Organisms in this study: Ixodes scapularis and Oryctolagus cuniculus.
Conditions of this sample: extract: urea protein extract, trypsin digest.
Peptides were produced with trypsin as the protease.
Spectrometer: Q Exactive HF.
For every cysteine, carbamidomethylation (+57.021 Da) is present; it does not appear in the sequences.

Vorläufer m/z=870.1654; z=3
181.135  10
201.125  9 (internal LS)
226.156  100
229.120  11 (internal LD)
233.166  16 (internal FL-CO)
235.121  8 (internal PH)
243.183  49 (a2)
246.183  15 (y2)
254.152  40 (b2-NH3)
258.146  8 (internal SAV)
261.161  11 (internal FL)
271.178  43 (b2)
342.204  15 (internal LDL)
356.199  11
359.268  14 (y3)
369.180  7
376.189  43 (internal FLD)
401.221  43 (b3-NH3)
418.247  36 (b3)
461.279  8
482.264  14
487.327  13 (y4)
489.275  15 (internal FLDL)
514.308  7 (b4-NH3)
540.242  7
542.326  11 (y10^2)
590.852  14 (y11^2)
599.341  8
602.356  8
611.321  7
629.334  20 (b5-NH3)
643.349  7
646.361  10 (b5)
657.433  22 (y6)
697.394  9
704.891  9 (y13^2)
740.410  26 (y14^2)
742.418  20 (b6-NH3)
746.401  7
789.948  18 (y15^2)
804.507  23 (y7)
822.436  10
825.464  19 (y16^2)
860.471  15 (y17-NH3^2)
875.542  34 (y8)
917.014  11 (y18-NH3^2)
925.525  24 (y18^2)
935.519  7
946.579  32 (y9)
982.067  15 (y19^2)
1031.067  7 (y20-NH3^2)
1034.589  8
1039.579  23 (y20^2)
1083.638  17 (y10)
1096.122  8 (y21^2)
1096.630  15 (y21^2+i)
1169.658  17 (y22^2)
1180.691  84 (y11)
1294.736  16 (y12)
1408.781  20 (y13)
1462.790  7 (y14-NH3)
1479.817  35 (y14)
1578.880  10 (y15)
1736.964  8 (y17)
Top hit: K(carb)VFLDLLSAVANNPHAAFGLQLVK
Confidence in the match: 85%
Lower-ranked matches: (carb)-KVFLDLLSAVANNPHAAFGLQLVK (confidence 5%)
Localization is not certain.
PTMs: carbamylation on K1
Molecular formula: C121H194N32O32
Monoisotopic mass: 2607.4537 Da
Explained intensity: 81%
Backbone bonds with an ion: 20 of 23
From protein: Putative vitellogenin-2 (A0A4D5RGL4)
Protein positions: 385-408
Taxon: Ixodes scapularis
Order not shown by the fragments: K1-V2, G19-L20, V23-K24